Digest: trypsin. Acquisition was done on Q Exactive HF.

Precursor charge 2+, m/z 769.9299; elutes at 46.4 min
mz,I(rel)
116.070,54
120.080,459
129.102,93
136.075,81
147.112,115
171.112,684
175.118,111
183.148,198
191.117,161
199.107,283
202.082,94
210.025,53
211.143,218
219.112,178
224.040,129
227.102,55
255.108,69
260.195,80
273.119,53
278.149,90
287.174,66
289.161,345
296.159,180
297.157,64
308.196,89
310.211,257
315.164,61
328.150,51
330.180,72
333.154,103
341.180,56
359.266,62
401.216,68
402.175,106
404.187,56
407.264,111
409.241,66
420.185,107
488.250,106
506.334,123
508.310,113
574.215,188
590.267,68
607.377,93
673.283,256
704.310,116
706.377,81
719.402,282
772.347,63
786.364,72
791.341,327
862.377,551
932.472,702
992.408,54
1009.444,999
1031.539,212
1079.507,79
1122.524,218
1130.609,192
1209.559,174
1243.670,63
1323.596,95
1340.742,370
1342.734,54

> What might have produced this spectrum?
TPPIVVPETMDVIK [secure]

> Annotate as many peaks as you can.
129.10 = y1-H2O, 147.11 = y1, 171.11 = a2, 199.11 = b2, 260.20 = y2, 278.15 = b3-H2O, 296.16 = b3, 308.20 = PPI internal, 310.21 = PIV internal, 328.15 = PET internal, 359.27 = y3, 407.26 = PPIV internal, 409.24 = b4, 506.33 = PPIVV internal, 508.31 = b5, 574.22 = PETMD internal, 607.38 = b6, 673.28 = PETMDV internal, 706.38 = y6, 719.40 = y13 2+, 932.47 = y8, 1031.54 = y9, 1130.61 = y10, 1340.74 = y12

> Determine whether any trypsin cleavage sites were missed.
None were missed.

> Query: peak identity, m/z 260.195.
The signal at m/z 260.195 is annotated y2: the last 2 residues (IK), charge 1+.

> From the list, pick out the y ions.
y1, y2, y3, y6, y8, y9, y10, y12 and y13.